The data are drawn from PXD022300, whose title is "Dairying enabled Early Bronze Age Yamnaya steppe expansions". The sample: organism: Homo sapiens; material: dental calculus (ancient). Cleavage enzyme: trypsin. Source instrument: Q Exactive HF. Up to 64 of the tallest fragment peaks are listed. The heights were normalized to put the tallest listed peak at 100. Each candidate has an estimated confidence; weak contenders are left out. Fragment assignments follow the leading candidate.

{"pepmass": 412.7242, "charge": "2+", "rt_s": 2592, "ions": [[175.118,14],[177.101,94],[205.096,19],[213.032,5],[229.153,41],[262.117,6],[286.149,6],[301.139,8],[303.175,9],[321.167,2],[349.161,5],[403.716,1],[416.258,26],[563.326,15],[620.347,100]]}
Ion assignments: {"620.35": "y5", "177.10": "a2", "416.26": "y3", "205.10": "b2", "563.33": "y4", "175.12": "y1", "303.18": "y2", "262.12": "b3", "286.15": "y2-NH3", "403.72": "prec-H2O(2+)"}
Interpretation: GFGFIQR (98%)
Modifications: none
Chemical formula: C39H57N11O9
Share of listed intensity explained: 83%
Bonds covered: 5 of 6
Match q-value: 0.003
Order not fixed by the main ion series: G1-F2